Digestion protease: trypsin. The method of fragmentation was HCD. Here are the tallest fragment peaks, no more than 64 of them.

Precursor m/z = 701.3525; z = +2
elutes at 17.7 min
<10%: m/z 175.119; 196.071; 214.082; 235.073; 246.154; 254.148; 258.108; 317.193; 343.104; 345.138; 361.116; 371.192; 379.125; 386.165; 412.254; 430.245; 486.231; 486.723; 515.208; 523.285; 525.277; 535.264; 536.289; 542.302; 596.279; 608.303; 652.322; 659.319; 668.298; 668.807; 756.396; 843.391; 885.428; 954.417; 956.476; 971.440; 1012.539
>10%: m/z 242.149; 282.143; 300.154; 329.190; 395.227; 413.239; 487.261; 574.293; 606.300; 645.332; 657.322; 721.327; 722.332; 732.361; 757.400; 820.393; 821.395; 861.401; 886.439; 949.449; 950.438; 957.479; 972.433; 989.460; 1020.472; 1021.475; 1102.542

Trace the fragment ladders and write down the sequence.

Charge 2+ and m/z 701.3525 put the neutral mass of the precursor at 1400.690 Da.

With water plus a proton (19.018) as the starting point, the y ladder from the C-terminus reads:
y1 175.119: +156.101 = R
y3 329.190: +154.071 = a gap that fits G + P (order open)
y4 430.245: +101.055 = T
y5 487.261: +57.016 = G
y6 574.293: +87.032 = S
y7 645.332: +71.039 = A
y8 732.361: +87.029 = S
y9 861.401: +129.040 = E
y10 989.460: +128.059 = Q
y11 1102.542: +113.082 = L/I
From: last y ion; to: whole peptide (MH+); difference: 299.16 = a gap that fits L/I + W (order open)

b-ion ladder, read starting at the N-terminus, from a single proton (1.007):
b2 300.154: +299.147 = a gap that fits L/I + W (order open)
b3 413.239: +113.085 = L/I

Partial sequence: [gap 299.147]LQESASGT[gap 154.071]R. Any L could be I.

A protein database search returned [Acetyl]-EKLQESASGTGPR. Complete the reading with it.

- [Acetyl]-EK: calculated 299.148, observed 299.147
- GP: calculated 154.074, observed 154.071
The peptide's calculated mass is 1400.690 Da.

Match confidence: 99%
Peak assignments:
* 282.143 = b2-H2O
* 1102.542 = y11
* 989.460 = y10
* 861.401 = y9
* 732.361 = y8
* 300.154 = b2
* 395.227 = b3-H2O
* 645.332 = y7
* 574.293 = y6
* 972.433 = y10-NH3
* 487.261 = y5
* 413.239 = b3
* 242.149 = int LQ
* 329.190 = y3
* 652.322 = b5-H2O
* 971.440 = y10-H2O
* 486.231 = y10-H2O^2
* 843.391 = y9-H2O
* 175.119 = y1
* 371.192 = int LQE
* 523.285 = b4-H2O
* 258.108 = int QE
* 486.723 = y10-NH3^2
* 345.138 = int QES
* 430.245 = y4